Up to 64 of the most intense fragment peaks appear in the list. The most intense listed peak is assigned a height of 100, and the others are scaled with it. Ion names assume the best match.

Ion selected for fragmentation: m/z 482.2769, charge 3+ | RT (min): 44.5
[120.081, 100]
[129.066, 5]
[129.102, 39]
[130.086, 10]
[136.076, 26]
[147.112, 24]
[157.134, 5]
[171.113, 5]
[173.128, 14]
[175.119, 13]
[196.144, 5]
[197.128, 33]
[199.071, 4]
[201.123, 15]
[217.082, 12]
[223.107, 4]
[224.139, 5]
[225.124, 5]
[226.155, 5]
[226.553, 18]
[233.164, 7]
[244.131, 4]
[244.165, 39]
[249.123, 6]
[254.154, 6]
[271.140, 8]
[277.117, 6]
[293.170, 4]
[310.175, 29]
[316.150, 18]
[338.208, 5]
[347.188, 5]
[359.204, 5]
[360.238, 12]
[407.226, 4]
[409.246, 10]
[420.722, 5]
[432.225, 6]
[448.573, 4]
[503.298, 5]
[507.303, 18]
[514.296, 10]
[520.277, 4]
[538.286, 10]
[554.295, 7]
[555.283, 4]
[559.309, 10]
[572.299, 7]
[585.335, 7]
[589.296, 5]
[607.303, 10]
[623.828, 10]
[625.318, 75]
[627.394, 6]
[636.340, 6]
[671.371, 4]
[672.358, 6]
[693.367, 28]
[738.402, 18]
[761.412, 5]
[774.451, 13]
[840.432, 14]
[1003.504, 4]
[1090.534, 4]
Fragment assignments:
ion	m/z
y_1	147.112
y_2	244.165
y_5	514.296
y_7	774.451
b_5	572.299
b_6	671.371
y_1-H2O	129.102
y_1-NH3	130.086
y_2-H2O	226.155
b_5-H2O	554.295
int(NGV)	271.140
int(FING)	432.225
immonium F	120.081
What it could be: {"IKDNTVFINGVPK": "confident, 99%"}
PTMs: none | Molecular formula: C66H109N17O19 | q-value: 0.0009 | Organism: Fervidobacterium pennivorans | Observed mass: 1443.809 Da | Order not shown by the fragments: I1-T5, F7-I8, N9-V11
Looks chimeric with: KDLSYFGEFGKR [z=3] - y_1 175.119, b_2 244.131, y_3 360.238, y_4 507.303, b_5 607.303, y_6 693.367, y_7 840.432, y_8 1003.504, y_9 1090.534

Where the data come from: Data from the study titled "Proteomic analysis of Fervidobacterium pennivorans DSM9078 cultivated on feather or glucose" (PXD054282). Derived from Fervidobacterium pennivorans DSM 9078. Recorded for this sample: strain: DSM 9078; genome: CP003260. The sample was digested using trypsin. Which instrument? Orbitrap Exploris 480.